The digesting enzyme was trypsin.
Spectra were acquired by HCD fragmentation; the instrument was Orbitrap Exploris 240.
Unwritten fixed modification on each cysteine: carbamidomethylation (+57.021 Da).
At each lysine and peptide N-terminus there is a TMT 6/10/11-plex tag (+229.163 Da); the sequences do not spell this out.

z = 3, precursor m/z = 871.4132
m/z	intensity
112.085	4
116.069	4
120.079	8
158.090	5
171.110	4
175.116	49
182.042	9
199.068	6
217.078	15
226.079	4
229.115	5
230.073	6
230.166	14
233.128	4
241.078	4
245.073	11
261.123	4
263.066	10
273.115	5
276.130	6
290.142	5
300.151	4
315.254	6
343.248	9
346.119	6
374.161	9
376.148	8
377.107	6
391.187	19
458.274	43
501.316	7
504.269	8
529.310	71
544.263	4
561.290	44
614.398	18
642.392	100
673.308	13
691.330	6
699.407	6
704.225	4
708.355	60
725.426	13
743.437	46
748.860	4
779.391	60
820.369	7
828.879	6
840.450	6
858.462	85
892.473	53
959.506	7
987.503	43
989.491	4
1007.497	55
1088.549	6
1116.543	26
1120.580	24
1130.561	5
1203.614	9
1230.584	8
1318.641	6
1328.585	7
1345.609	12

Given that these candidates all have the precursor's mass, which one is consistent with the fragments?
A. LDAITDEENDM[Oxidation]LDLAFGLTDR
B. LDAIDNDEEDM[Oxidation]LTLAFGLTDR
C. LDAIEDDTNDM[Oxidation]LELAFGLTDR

A, peptide LDAITDEENDM[Oxidation]LDLAFGLTDR. Looking at matched b and y ions, we get 20 for A, 12 for B and 12 for C.

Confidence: confident
Peak labels: 642.39 -> b4 | 858.46 -> b6 | 529.31 -> b3 | 779.39 -> y7 | 708.36 -> y6 | 1007.50 -> y9 | 892.47 -> y8 | 175.12 -> y1 | 743.44 -> b5 | 561.29 -> y5 | 458.27 -> b2 | 987.50 -> b7 | 1116.54 -> b8 | 1120.58 -> y10 | 391.19 -> y3 | 614.40 -> a4 | 217.08 -> internal-TD | 230.17 -> cleaved tag | 725.43 -> b5-H2O | 1345.61 -> b10 | 245.07 -> internal-DE | 263.07 -> internal-DM[Oxidation] | 1203.61 -> y11-CH4SO | 343.25 -> b1 | 374.16 -> y3-NH3 | 1230.58 -> b9 | 504.27 -> y4 | 120.08 -> imm. F | 376.15 -> internal-DM[Oxidation]L | 501.32 -> a3 | 1328.59 -> b10-NH3 | 959.51 -> a7 | 1088.55 -> a8 | 840.45 -> b6-H2O | 1318.64 -> y12-CH4SO | 691.33 -> y6-NH3 | 199.07 -> internal-TD-H2O | 276.13 -> internal-AFG | 346.12 -> internal-TDE | 230.07 -> internal-ND | 377.11 -> internal-NDM[Oxidation] | 315.25 -> a1 | 158.09 -> y1-NH3 | 290.14 -> y2 | 273.12 -> y2-NH3 | 229.12 -> internal-LD | 544.26 -> y5-NH3 | 300.15 -> internal-DAI | 261.12 -> internal-M[Oxidation]L | 989.49 -> y9-H2O | 233.13 -> internal-M[Oxidation]L-CO | 171.11 -> internal-GL | 112.09 -> imm. R-NH3